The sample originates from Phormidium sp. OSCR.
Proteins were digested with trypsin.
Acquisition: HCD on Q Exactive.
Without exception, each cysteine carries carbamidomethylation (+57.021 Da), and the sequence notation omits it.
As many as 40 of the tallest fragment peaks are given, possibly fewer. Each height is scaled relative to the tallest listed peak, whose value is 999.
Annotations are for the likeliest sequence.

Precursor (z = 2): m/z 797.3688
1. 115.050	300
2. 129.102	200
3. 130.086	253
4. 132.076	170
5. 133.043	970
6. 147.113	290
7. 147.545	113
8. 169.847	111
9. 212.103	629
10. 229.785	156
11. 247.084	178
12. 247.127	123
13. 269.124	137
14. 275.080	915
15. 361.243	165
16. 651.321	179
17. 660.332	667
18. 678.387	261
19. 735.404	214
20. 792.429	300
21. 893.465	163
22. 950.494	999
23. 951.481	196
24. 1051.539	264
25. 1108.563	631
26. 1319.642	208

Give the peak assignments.
147.113 [y1], 361.243 [y3], 678.387 [y6], 735.404 [y7], 792.429 [y8], 893.465 [y9], 950.494 [y10], 1051.539 [y11], 1108.563 [y12], 1319.642 [y14], 660.332 [y14^2+], 115.050 [b2], 275.080 [b3], 129.102 [y1-18], 130.086 [y1-17], 651.321 [y14-18^2+], 247.084 [a3], 212.103 [internal PN], 269.124 [internal PNG], 133.043 [Imm-C(cam)]

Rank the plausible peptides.
* GGCPNGTGTGGPGYTIK [near certain]

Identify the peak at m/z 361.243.
The peak at m/z 361.243 is assigned to y3, which represents the last 3 residues (TIK), charge 1+.